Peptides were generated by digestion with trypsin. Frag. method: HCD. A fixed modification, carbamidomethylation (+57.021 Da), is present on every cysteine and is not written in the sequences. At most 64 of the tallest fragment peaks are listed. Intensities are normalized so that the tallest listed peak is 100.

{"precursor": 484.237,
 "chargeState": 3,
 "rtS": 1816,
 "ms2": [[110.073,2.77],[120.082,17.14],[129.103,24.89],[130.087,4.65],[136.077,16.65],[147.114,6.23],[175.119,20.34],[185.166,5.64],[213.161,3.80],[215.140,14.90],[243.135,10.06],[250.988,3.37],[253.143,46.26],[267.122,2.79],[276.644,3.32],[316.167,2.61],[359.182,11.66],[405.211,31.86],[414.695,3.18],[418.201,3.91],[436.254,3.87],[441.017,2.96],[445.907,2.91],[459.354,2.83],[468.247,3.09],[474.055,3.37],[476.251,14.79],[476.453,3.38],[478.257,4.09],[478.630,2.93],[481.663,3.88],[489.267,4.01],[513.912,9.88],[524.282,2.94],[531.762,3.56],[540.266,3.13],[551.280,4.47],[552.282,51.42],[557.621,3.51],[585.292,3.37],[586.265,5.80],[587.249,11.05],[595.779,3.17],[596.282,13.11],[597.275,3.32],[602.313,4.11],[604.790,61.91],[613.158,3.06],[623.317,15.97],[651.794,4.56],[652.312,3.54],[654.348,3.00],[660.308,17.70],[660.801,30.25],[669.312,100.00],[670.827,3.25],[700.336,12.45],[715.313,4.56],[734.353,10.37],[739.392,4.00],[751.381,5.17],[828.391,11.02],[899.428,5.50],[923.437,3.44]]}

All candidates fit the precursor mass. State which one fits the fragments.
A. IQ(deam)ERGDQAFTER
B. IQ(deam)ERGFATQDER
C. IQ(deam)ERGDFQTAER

Selected: A, IQ(deam)ERGDQAFTER.

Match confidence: 99%
Peak labels:
  175.12 y(1)
  405.21 y(3)
  552.28 y(4)
  276.64 y(4)²⁺
  623.32 y(5)
  751.38 y(6)
  923.44 y(8)
  540.27 y(9)²⁺
  604.79 y(10)²⁺
  669.31 y(11)²⁺
  243.14 b(2)
  700.34 b(6)
  828.39 b(7)
  414.70 b(7)²⁺
  899.43 b(8)
  734.35 y(6)-NH3
  531.76 y(9)-NH3²⁺
  595.78 y(10)-H2O²⁺
  596.28 y(10)-NH3²⁺
  660.31 y(11)-H2O²⁺
  660.80 y(11)-NH3²⁺
  215.14 a(2)
  120.08 immonium F